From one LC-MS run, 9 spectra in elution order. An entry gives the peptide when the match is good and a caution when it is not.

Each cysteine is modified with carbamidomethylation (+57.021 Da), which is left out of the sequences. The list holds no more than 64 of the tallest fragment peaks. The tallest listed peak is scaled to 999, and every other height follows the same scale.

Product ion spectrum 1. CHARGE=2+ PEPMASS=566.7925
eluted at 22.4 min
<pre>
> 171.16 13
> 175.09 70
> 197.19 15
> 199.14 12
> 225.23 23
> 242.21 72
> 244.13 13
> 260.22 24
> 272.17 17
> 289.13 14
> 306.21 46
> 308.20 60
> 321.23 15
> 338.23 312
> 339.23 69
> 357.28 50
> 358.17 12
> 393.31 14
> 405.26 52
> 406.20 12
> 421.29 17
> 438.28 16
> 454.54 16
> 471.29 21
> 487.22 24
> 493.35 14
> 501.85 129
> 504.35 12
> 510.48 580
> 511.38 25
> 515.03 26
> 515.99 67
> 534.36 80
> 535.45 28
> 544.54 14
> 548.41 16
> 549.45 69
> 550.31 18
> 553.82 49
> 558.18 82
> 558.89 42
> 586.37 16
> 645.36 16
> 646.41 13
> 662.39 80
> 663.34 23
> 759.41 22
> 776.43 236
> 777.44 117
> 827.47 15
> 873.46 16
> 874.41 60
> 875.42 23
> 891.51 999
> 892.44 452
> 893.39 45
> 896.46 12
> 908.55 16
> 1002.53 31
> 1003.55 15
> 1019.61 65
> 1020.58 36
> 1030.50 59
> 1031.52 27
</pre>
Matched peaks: 175.09: y1+, 225.23: b2-NH3+, 242.21: b2+, 306.21: y2+, 357.28: b3+, 358.17: b3+ 13C, 405.26: y3+, 406.20: y3+ 13C, 471.29: b4+, 510.48: y8++, 534.36: y4+, 535.45: y4+ 13C, 558.18: parent-H2O++, 662.39: y5+, 663.34: y5+ 13C, 759.41: y6-NH3+, 776.43: y6+, 777.44: y6+ 13C, 874.41: y7-NH3+, 875.42: y7-NH3+ 13C, 891.51: y7+, 892.44: y7+ 13C, 1002.53: y8-NH3+, 1003.55: y8-NH3+ 13C, 1019.61: y8+, 1020.58: y8+ 13C
Sequences that fit:
#1 LKDNQEVMR - almost certain

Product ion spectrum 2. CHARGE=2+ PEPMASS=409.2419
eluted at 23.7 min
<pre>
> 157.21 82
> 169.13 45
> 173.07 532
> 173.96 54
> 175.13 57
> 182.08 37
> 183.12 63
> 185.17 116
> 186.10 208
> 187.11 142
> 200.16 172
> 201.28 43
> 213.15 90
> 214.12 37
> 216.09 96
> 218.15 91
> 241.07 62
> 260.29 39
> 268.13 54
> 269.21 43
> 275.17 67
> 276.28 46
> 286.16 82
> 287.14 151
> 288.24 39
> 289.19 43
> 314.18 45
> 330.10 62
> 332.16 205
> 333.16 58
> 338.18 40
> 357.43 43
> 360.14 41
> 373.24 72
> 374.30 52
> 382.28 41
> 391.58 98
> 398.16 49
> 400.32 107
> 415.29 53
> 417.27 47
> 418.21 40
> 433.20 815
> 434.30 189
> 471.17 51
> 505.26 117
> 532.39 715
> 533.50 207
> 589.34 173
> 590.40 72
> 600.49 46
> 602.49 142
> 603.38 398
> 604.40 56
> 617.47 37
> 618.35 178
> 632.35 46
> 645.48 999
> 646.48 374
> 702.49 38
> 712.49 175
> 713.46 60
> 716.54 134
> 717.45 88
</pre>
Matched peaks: 173.07: b2+, 200.16: y2-H2O+, 218.15: y2+, 268.13: b3-H2O+, 275.17: y3+, 286.16: b3+, 332.16: y4+, 400.32: parent-H2O++, 415.29: y5-H2O+, 433.20: y5+, 434.30: y5+ 13C, 532.39: y6+, 533.50: y6+ 13C, 645.48: y7+, 646.48: y7+ 13C, 716.54: y8+
Sequences that fit:
#1 TALVTGGAK - almost certain

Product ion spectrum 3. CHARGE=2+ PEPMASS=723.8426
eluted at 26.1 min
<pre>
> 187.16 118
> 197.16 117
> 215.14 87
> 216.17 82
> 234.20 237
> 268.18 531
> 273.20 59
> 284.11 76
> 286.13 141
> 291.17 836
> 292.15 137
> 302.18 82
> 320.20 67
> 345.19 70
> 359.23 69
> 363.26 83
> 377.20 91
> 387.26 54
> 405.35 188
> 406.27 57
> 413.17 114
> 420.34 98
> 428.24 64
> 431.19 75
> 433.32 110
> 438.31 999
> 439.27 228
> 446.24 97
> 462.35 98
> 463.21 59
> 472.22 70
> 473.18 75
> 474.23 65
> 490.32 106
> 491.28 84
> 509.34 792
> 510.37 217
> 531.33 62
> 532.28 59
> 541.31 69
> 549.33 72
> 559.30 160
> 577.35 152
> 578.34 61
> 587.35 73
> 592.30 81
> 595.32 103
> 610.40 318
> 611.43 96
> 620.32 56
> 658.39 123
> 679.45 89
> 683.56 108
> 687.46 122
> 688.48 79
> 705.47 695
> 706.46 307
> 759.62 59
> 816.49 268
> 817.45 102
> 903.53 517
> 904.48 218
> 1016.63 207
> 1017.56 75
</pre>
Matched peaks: 284.11: b3-H2O+, 302.18: b3+, 345.19: y3+, 413.17: b4-H2O+, 431.19: b4+, 473.18: y4+, 587.35: y5+, 658.39: y6+, 759.62: y7+, 816.49: y8+, 817.45: y8+ 13C, 903.53: y9+, 904.48: y9+ 13C, 1016.63: y10+, 1017.56: y10+ 13C
Sequences that fit:
#1 EDGELSGTANQGLR - highly likely

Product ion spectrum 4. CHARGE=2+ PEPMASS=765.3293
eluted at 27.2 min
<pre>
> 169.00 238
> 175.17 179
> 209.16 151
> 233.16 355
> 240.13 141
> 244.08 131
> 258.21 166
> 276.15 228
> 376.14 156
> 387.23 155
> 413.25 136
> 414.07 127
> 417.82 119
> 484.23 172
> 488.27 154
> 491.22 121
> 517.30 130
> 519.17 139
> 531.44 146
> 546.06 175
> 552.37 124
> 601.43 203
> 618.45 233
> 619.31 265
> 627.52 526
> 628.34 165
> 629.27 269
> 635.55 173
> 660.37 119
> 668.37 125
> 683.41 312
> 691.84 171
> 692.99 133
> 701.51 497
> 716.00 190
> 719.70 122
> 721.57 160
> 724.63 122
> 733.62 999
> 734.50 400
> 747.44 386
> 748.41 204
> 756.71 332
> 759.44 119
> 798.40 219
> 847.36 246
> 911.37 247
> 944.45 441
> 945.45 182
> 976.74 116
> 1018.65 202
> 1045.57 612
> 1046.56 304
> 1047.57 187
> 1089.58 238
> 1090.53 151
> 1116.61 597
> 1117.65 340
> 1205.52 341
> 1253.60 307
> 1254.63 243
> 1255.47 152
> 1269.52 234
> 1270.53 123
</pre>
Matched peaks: 233.16: a2+, 276.15: y2+, 376.14: b3+, 491.22: b4+, 552.37: y4+, 619.31: b5+, 635.55: y10++, 683.41: y5+, 691.84: y11++, 756.71: parent-H2O++, 798.40: y6+, 847.36: b7+, 911.37: y7+, 1269.52: y10+, 1270.53: y10+ 13C
Sequences that fit:
#1 M(ox)LDDKLDMM(ox)EEK - about even
#2 M(ox)LDDKLDM(ox)MEEK - less likely

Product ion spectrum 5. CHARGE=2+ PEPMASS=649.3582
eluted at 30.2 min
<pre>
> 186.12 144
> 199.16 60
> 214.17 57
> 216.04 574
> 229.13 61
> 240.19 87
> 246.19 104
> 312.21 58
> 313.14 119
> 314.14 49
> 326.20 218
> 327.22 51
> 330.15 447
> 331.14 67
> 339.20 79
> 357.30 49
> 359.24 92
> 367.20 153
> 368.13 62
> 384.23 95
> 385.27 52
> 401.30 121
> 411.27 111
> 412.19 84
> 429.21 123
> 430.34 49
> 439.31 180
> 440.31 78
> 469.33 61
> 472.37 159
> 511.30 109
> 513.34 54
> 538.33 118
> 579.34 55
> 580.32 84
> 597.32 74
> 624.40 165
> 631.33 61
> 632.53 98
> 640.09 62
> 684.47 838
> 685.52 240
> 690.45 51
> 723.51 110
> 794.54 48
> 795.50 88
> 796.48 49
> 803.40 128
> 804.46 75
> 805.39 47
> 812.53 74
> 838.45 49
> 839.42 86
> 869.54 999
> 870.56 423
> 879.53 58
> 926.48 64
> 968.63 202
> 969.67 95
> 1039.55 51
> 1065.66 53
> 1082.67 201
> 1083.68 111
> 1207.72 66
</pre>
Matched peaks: 199.16: b2-NH3+, 216.04: b2+, 229.13: y2-NH3+, 246.19: y2+, 312.21: b3-H2O+, 313.14: b3-NH3+, 330.15: b3+, 359.24: y3+, 401.30: a4+, 411.27: b4-H2O+, 429.21: b4+, 430.34: b4+ 13C, 469.33: b5-NH3+, 472.37: y4+, 597.32: b6-NH3+, 684.47: y6+, 685.52: y6+ 13C, 794.54: y7-H2O+, 795.50: y7-NH3+, 796.48: y7-NH3+ 13C, 812.53: y7+, 869.54: y8+, 870.56: y8+ 13C, 968.63: y9+, 969.67: y9+ 13C, 1065.66: y10-NH3+, 1082.67: y10+, 1083.68: y10+ 13C
Sequences that fit:
#1 TNNVGQPDLIVK - almost certain

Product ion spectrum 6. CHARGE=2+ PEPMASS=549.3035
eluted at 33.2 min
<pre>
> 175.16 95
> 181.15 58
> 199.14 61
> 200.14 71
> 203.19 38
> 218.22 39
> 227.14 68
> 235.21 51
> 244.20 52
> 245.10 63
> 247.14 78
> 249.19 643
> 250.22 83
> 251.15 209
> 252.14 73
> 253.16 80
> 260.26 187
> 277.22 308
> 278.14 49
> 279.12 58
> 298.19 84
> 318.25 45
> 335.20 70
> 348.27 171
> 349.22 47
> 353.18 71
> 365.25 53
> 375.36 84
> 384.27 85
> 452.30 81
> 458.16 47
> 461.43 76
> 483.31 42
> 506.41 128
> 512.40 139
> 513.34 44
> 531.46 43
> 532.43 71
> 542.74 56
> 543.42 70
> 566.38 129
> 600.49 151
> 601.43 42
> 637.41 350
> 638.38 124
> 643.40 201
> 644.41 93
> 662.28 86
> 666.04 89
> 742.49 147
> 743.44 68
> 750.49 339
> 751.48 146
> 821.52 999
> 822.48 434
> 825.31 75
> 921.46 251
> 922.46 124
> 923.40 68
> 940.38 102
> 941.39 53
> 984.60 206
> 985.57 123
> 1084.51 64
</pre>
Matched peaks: 200.14: y2-H2O+, 218.22: y2+, 249.19: a2+, 277.22: b2+, 348.27: b3+, 365.25: y3+, 452.30: y4+, 461.43: b4+, 532.43: b5+, 566.38: y5+, 637.41: y6+, 638.38: y6+ 13C, 750.49: y7+, 751.48: y7+ 13C, 821.52: y8+, 822.48: y8+ 13C, 984.60: y9+, 985.57: y9+ 13C
Sequences that fit:
#1 LYALANSFAK - almost certain

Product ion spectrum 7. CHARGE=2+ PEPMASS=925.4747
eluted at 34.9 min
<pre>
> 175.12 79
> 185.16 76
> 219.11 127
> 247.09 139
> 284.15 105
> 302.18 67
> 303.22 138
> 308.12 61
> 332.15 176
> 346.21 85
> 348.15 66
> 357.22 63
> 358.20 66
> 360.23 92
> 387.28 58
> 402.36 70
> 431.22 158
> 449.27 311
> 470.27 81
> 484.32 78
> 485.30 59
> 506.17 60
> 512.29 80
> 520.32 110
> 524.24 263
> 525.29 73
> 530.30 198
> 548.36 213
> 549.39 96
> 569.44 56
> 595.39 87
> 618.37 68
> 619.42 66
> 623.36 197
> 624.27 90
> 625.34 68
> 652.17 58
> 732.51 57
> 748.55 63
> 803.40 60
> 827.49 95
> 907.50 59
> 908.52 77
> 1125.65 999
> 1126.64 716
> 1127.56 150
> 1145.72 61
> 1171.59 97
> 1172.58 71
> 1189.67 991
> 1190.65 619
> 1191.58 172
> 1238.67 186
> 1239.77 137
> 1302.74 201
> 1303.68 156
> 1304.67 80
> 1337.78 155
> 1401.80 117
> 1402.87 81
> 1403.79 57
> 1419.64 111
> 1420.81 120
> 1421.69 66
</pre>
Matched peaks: 185.16: b2-H2O+, 284.15: b3-H2O+, 302.18: b3+, 431.22: b4-H2O+, 449.27: b4+, 520.32: a5+, 530.30: b5-H2O+, 548.36: b5+, 549.39: b5+ 13C, 595.39: y10++, 619.42: y5+, 652.17: y11++, 748.55: y6+, 1171.59: y10-H2O+, 1189.67: y10+, 1190.65: y10+ 13C, 1302.74: y11+, 1303.68: y11+ 13C, 1401.80: y12+, 1402.87: y12+ 13C
Sequences that fit:
#1 TTVM(ox)VIPTNEELM(ox)IAR - almost certain

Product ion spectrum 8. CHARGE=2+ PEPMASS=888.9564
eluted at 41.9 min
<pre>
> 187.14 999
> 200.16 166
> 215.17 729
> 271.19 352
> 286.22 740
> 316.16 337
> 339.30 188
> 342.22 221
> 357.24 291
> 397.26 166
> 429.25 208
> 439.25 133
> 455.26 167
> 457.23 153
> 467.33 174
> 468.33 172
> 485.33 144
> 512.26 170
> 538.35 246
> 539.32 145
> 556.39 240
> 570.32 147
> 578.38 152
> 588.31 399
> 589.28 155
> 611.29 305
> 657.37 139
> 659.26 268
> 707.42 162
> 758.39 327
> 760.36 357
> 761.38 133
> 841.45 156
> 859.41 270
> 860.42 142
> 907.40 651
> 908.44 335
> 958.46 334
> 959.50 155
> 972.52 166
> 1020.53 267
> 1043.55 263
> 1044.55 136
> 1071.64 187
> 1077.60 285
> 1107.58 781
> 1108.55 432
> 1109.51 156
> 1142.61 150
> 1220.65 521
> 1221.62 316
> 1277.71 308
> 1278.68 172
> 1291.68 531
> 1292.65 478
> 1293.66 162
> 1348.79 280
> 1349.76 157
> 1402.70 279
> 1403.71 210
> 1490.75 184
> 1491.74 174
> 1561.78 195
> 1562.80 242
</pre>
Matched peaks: 316.16: b3+, 429.25: b4+, 578.38: y5+, 707.42: y6+, 1077.60: y9+, 1277.71: y11+, 1278.68: y11+ 13C, 1348.79: y12+, 1349.76: y12+ 13C
Sequences that fit:
#1 SDIIASIEQIEMATQK - highly likely

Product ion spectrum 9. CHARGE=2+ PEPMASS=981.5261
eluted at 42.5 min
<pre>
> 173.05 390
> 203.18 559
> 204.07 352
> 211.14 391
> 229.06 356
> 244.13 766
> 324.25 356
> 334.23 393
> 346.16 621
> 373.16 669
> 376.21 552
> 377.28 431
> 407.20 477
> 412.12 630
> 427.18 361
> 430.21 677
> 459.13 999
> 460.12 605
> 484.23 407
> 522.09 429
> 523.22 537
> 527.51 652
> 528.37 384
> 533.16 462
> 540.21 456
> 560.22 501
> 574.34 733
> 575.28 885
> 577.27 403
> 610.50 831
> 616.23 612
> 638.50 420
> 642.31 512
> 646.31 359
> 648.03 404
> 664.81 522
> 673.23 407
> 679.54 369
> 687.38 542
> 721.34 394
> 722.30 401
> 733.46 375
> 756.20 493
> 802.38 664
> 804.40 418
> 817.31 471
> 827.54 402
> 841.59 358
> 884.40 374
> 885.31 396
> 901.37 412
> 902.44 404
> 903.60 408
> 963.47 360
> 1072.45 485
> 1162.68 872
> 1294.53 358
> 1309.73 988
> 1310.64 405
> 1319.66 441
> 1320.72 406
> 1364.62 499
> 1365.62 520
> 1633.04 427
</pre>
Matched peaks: 427.18: b4+, 533.16: y5+, 540.21: b5+, 646.31: y6+, 733.46: y7+, 903.60: y9+, 1162.68: y12+, 1309.73: y13+, 1310.64: y13+ 13C, 1633.04: y16+
Sequences that fit:
#1 TDIPLIFGSDAVSISEIGK - highly likely

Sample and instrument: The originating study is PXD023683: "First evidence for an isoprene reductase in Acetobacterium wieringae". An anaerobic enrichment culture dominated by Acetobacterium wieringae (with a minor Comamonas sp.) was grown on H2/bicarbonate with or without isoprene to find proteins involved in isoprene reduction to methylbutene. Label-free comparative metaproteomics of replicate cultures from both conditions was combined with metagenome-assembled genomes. Recorded for this sample: organism: enrichment culture (Acetobacterium wieringae and Comamonas sp.); material: cells; medium: H2/bicarbonate minimal medium; treatment: isoprene; time: 10 days. Digestion was done with trypsin. Setup: Orbitrap Fusion Lumos, HCD. Fragment masses are of low resolution, good to about 0.5 m/z.